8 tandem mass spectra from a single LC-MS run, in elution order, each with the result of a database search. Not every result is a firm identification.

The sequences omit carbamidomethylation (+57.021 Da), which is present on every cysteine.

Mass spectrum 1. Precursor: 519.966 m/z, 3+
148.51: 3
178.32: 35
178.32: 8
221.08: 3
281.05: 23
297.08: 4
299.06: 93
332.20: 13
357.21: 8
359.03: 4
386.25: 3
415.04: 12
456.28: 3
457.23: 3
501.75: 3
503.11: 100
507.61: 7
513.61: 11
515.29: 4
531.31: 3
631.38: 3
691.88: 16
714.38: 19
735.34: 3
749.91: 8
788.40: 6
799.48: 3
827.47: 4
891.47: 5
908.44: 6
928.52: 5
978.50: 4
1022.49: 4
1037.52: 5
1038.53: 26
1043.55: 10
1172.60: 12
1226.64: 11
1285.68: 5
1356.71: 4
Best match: AKATLEEAGAKVELK, 60%
Fragment matches: {"c6": 631.38, "z8": 799.48, "z9": 928.52}

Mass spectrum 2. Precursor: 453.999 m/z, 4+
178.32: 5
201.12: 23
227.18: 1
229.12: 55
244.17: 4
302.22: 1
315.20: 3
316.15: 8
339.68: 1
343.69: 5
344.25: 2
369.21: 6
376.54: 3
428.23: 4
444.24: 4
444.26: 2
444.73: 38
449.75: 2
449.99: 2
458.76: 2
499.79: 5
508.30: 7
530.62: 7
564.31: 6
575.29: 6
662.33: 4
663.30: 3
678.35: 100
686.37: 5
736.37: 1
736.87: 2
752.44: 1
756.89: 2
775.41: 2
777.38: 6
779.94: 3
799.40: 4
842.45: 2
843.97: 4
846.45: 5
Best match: KVGESLREVEPDDLVK, 90%
Theoretical neutral mass: 1811.9629 Da; Matched intensity: 14%
Fragment matches: {"c3": 302.22, "y6++": 343.69, "b10+++": 376.54, "precursor-NH3++++": 449.75, "precursor-NH3++++ iso1": 449.99, "c8++": 458.76, "b9++": 499.79, "c9++": 508.30, "b10++": 564.31, "y6": 686.37, "c13++": 736.37, "c13++ iso1": 736.87, "b7-H2O": 752.44, "z13++": 756.89, "z7": 799.40, "c15++": 842.45}
Probable second peptide in the scan: DLSFEAPK (2+), giving b2 229.12, y2 244.17, y3 315.20, b3 316.15, y4 444.24, b6 663.30, y6 678.35

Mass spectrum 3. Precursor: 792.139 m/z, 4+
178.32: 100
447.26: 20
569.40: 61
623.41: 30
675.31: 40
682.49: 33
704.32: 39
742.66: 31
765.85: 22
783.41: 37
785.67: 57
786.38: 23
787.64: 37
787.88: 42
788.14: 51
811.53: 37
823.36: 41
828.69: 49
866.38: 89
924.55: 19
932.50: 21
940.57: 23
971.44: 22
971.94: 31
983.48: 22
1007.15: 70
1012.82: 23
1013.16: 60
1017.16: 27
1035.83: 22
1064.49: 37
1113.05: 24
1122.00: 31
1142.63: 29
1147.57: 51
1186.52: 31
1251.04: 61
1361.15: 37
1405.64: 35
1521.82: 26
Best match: TTLNQAHCEACRADAPQVSDEELPVLLK, 50%; alternatively TTLNQAHCEACRADAPQVSDEELPVLIK, 50%
The sequence fits with Ile and with Leu.
Fragment matches for the leading candidate: {"c4": 447.26, "y5": 569.40, "b18+++": 675.31, "y6": 682.49, "b19+++": 704.32, "b20+++": 742.66, "c13++": 765.85, "c7": 783.41, "b21+++": 785.67, "precursor-H2O++++": 787.64, "precursor-NH3++++": 787.88, "precursor-NH3++++ iso1": 788.14, "y7": 811.53, "c14++": 823.36, "b22+++": 828.69, "b23+++": 866.38, "z8": 924.55, "z17++": 932.50, "y8": 940.57, "c17++": 971.44, "c17++ iso1": 971.94, "b27+++": 1007.15, "c27+++": 1012.82, "c27+++ iso1": 1013.16, "c19++": 1064.49, "c20++": 1122.00, "y10": 1142.63, "c21++": 1186.52, "c22++": 1251.04, "c25++": 1405.64, "z14": 1521.82}

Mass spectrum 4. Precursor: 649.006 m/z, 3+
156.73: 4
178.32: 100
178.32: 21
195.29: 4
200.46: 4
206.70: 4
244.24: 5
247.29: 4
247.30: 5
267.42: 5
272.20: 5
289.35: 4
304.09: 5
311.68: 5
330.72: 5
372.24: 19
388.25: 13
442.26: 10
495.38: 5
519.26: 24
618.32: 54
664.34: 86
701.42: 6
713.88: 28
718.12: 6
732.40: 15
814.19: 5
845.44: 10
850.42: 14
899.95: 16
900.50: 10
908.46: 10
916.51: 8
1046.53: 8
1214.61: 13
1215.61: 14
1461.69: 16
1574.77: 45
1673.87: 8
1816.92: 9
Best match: AGQYVVPNAESGAEALAAVK, 90%
Theoretical neutral mass: 1943.9953 Da; Matched intensity: 58%
Fragment matches: {"z4": 372.24, "y4": 388.25, "b5": 519.26, "b6": 618.32, "y14++": 664.34, "y7": 701.42, "y15++": 713.88, "c7": 732.40, "z10": 900.50, "y10": 916.51, "c10": 1046.53, "z13": 1214.61, "z13+H": 1215.61, "c15": 1461.69, "c16": 1574.77, "z17+H": 1673.87}

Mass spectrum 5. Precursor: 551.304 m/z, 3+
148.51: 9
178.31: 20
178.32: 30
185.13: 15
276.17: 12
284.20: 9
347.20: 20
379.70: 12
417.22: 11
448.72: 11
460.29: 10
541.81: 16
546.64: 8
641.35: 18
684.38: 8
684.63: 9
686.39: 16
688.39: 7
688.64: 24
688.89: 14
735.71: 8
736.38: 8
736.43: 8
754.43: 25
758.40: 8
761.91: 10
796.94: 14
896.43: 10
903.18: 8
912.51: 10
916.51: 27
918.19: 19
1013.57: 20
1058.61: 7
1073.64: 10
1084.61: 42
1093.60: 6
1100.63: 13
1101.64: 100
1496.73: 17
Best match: IDELIKPVFDAYTK, 60%
Fragment matches: {"c13++": 761.91}

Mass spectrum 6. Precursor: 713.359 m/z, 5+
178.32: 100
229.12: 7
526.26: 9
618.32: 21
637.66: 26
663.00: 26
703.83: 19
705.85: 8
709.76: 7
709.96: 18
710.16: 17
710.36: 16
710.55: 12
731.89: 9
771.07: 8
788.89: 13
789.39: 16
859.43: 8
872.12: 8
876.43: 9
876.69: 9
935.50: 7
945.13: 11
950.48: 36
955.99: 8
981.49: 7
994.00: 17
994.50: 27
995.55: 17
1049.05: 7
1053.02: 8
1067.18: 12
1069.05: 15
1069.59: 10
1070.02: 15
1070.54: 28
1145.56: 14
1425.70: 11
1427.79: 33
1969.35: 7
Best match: VIHAGQSPDPTTGALMPPIYANSTYLQDSPGVHK, 60%
Fragment matches: {"y18+++": 663.00, "precursor-H2O^5": 709.76, "precursor-NH3^5": 709.96, "precursor-NH3^5 iso1": 710.16, "precursor-NH3^5 iso2": 710.36, "precursor-NH3^5 iso3": 710.55, "c15++": 731.89, "b16++": 788.89, "b16++ iso1": 789.39, "y18++": 994.00, "y18++ iso1": 994.50}

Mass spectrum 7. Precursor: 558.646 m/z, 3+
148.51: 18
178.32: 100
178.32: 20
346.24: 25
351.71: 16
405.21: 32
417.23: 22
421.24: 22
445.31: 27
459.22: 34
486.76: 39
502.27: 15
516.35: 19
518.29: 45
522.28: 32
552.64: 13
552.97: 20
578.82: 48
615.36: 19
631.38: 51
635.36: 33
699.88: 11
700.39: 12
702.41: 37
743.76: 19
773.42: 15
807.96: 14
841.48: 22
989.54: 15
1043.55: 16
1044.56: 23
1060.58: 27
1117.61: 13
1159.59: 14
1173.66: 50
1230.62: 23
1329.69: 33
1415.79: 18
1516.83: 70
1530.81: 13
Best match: KLSVADNIMAILETR, 99%
Theoretical neutral mass: 1672.9182 Da; Matched intensity: 80%
Fragment matches: {"c3": 346.24, "y6++": 351.71, "y3": 405.21, "y7++": 417.23, "b8++": 421.24, "c4": 445.31, "b9++": 486.76, "z4": 502.27, "c5": 516.35, "y4": 518.29, "b10++": 522.28, "precursor-H2O+++": 552.64, "precursor-NH3+++": 552.97, "b11++": 578.82, "z5": 615.36, "y5": 631.38, "b12++": 635.36, "b13++": 699.88, "b13++ iso1": 700.39, "y6": 702.41, "y14++": 773.42, "b8": 841.48, "c9": 989.54, "b10": 1043.55, "z9": 1044.56, "y9": 1060.58, "z10": 1159.59, "c11": 1173.66, "z11": 1230.62, "z12": 1329.69, "c13": 1415.79, "c14": 1516.83, "z14+H": 1530.81}

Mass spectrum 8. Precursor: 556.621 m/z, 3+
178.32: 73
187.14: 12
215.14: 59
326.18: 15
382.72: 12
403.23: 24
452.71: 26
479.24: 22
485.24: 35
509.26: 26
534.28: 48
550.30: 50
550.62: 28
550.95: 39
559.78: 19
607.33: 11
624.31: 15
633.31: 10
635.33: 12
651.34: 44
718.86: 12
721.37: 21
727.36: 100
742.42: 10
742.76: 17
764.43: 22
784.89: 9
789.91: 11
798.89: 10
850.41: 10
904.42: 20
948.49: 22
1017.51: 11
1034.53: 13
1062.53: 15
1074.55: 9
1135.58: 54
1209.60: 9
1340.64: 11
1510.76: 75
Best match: TLPMFNEALTFVER, 99%
Theoretical neutral mass: 1666.8389 Da; Matched intensity: 74%
Fragment matches: {"a2": 187.14, "b2": 215.14, "y5++": 326.18, "y6++": 382.72, "y3": 403.23, "y12+++": 485.24, "z4": 534.28, "y4": 550.30, "precursor-H2O+++": 550.62, "precursor-H2O+++ iso1": 550.95, "c5": 607.33, "z5": 635.33, "y5": 651.34, "c6": 721.37, "y12++": 727.36, "y6": 764.43, "c7": 850.41, "b8": 904.42, "z8": 948.49, "b9": 1017.51, "c9": 1034.53, "z9": 1062.53, "c10": 1135.58, "z10": 1209.60, "z11": 1340.64, "c13": 1510.76}

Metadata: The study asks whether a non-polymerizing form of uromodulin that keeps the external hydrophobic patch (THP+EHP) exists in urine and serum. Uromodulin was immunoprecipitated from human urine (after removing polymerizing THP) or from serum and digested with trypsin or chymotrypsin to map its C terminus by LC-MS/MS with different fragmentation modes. Digestion enzyme: trypsin. Fragmented by EThcD.